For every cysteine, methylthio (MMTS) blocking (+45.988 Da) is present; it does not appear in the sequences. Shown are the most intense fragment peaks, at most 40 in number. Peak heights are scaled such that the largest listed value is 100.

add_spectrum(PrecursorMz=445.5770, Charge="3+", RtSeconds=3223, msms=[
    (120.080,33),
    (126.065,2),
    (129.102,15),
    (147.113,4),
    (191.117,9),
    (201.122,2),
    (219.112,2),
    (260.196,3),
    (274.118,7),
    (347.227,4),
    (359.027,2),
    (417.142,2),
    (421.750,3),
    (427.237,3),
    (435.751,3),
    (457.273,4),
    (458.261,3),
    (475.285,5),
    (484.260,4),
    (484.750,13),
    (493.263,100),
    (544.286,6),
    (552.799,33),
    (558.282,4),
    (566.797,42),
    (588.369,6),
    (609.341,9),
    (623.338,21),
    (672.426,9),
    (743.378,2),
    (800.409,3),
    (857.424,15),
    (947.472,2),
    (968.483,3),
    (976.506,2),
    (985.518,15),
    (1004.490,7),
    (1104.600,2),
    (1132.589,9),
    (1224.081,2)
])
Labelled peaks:
435.751	b8^2+
985.518	b9
493.263	b9^2+
1132.589	b10
566.797	b10^2+
623.338	b11^2+
427.237	b8-NH3^2+
968.483	b9-NH3
484.260	b9-H2O^2+
484.750	b9-NH3^2+
558.282	b10-NH3^2+
120.080	imm(F)
Ranked matches:
1. KGGFNRPLDFIA | 0.90
Chemical formula: C62H95N17O16
Error: -3.8 ppm
Source protein: U4/U6.U5 small nuclear ribonucleoprotein 27 kDa protein (SNRNP27, Q8WVK2)
Protein's organism: Homo sapiens

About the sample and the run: The biological material was derived from Homo sapiens. The study asks how hydrogen sulfide alters pyruvate kinase M2 oligomerization and activity in cancer cells. Endogenous PKM2 was immunoprecipitated from NaHS-treated MDA-MB-231 cells after MMTS blocking, then analysed for cysteine sulfhydration sites by LC-MS/MS. NaHS (100 nM, 30 min) then MMTS; anti-PKM2 immunoprecipitation; on-bead IAM alkylation, Lys-C/trypsin digestion, C18 desalting; nanoLC C18 BEH, Orbitrap Elite DDA top15 HCD with targeted inclusion list. The sample: strain: MDA-MB-231; material: cell lysate; treatment: sodium hydrosulfide (NaHS); dose: 100 nM for 30 min; extract: anti-PKM2 immunoprecipitation. Protease used: trypsin. Peptides were fragmented with HCD.